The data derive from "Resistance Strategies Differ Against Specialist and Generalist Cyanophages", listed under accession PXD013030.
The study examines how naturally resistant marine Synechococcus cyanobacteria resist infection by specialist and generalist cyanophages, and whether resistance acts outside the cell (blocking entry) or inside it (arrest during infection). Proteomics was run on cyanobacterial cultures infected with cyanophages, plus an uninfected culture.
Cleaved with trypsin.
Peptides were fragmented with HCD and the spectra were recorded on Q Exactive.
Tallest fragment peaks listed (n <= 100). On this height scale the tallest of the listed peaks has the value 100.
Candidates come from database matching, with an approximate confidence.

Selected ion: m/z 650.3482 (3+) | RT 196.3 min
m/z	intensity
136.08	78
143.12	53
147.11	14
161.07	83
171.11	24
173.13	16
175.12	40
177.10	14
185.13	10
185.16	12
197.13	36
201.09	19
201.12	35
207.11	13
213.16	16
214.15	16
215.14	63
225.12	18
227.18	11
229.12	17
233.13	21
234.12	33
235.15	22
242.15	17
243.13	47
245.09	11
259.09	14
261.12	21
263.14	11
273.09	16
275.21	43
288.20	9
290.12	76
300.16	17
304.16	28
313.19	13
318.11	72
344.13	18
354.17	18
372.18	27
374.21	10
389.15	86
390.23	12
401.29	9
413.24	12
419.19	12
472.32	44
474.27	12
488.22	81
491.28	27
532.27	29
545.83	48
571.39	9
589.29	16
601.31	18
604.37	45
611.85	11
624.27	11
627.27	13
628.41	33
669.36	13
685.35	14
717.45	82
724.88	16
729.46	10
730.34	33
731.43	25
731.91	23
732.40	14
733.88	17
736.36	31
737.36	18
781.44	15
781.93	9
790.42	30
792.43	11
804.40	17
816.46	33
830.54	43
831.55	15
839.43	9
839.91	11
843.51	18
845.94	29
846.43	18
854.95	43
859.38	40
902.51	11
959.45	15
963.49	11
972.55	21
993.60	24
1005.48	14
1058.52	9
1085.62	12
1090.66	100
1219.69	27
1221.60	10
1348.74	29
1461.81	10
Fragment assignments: 147.11: y1+ | 275.21: y2+ | 390.23: y3+ | 491.28: y4+ | 604.37: y5+ | 717.45: y6+ | 830.54: y7+ | 993.60: y8+ | 1090.66: y9+ | 545.83: y9++ | 1219.69: y10+ | 1348.74: y11+ | 1461.81: y12+ | 816.46: y14++ | 318.11: b2+ | 389.15: b3+ | 488.22: b4+ | 601.31: b5+ | 730.34: b6+ | 859.38: b7+ | 161.07: a1+ | 290.12: a2+ | 143.12: internal AV-CO | 171.11: internal AV | 185.16: internal VL-CO | 197.13: internal LT-H2O | 201.09: internal EA | 213.16: internal VL | 215.14: internal LT | 225.12: internal LE-H2O | 227.18: internal IL | 233.13: internal PY-CO | 243.13: internal LE | 259.09: internal EE | 261.12: internal PY | 300.16: internal EAV | 354.17: internal LEE-H2O | 372.18: internal LEE | 374.21: internal PYI | 413.24: internal EAVL | 136.08: imm(Y)
Proposed sequence: [Carbamidomethyl]-MEAVLEEPYILLTDKK
Probability correct: 55%
Other candidates: M[Carbamidomethyl]EAVLEEPYILLTDKK [10%]; ME[Carbamidomethyl]AVLEEPYILLTDKK [10%]
These differ only in where the modification sits.
Observed mass: 1948.023 Da